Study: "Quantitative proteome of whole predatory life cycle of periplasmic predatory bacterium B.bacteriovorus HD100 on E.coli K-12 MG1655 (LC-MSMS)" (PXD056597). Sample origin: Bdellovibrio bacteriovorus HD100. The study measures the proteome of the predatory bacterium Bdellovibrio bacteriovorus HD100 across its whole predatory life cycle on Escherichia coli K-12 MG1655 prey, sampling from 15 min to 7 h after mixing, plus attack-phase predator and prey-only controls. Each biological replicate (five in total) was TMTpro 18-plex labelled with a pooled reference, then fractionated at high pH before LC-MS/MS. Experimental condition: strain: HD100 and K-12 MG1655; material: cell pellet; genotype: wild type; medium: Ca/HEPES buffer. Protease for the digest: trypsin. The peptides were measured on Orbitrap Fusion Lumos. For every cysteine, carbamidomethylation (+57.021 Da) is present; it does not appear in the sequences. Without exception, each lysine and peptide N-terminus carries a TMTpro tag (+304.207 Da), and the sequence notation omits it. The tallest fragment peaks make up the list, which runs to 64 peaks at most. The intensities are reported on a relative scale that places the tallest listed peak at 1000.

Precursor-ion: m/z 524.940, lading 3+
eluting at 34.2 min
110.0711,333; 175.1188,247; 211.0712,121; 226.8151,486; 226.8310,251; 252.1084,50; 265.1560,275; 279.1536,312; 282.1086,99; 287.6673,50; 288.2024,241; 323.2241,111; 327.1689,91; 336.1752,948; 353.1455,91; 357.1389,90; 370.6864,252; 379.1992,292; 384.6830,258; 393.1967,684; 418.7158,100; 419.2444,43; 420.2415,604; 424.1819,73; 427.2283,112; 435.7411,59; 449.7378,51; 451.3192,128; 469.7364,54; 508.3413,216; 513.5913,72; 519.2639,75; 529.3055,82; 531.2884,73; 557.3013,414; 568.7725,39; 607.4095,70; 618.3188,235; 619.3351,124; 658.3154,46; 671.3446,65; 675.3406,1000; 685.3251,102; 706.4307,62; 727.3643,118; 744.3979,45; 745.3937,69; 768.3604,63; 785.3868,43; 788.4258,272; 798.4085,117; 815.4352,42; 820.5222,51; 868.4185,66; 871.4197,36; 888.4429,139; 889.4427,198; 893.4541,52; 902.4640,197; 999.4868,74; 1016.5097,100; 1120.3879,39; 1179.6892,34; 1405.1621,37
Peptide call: DHNNLGSNELR (high, 99%)
Modifications: only the fixed ones
Formula: C58[13C]7H106N20[15N]2O23
Monoisotopic mass: 1571.7977 Da
Explained intensity: 61%
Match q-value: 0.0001
From protein: histidine kinase (Bd1506, Q6MMW7)
Organism: Bdellovibrio bacteriovorus
Fragment assignments:
110.0711,333 <imm H>; 175.1188,247 <y1>; 211.0712,121 <?>; 226.8151,486 <?>; 226.8310,251 <?>; 252.1084,50 <int HN>; 265.1560,275 <?>; 279.1536,312 <b2^2>; 282.1086,99 <?>; 287.6673,50 <?>; 288.2024,241 <y2>; 323.2241,111 <?>; 327.1689,91 <b3-H2O^2>; 336.1752,948 <b3^2>; 353.1455,91 <?>; 357.1389,90 <?>; 370.6864,252 <?>; 379.1992,292 <?>; 384.6830,258 <b4-NH3^2>; 393.1967,684 <b4^2>; 418.7158,100 <?>; 419.2444,43 <?>; 420.2415,604 <b1>; 424.1819,73 <?>; 427.2283,112 <?>; 435.7411,59 <?>; 449.7378,51 <b5^2>; 451.3192,128 <?>; 469.7364,54 <b6-NH3^2>; 508.3413,216 <?>; 513.5913,72 <?>; 519.2639,75 <prec-NH3^3>; 529.3055,82 <a2>; 531.2884,73 <y4>; 557.3013,414 <b2>; 568.7725,39 <y10-NH3^2>; 607.4095,70 <?>; 618.3188,235 <y5>; 619.3351,124 <?>; 658.3154,46 <y6-NH3>; 671.3446,65 <b3>; 675.3406,1000 <y6>; 685.3251,102 <?>; 706.4307,62 <?>; 727.3643,118 <?>; 744.3979,45 <?>; 745.3937,69 <?>; 768.3604,63 <b4-NH3>; 785.3868,43 <b4>; 788.4258,272 <y7>; 798.4085,117 <?>; 815.4352,42 <?>; 820.5222,51 <?>; 868.4185,66 <?>; 871.4197,36 <?>; 888.4429,139 <?>; 889.4427,198 <?>; 893.4541,52 <?>; 902.4640,197 <y8>; 999.4868,74 <y9-NH3>; 1016.5097,100 <y9>; 1120.3879,39 <?>; 1179.6892,34 <?>; 1405.1621,37 <?>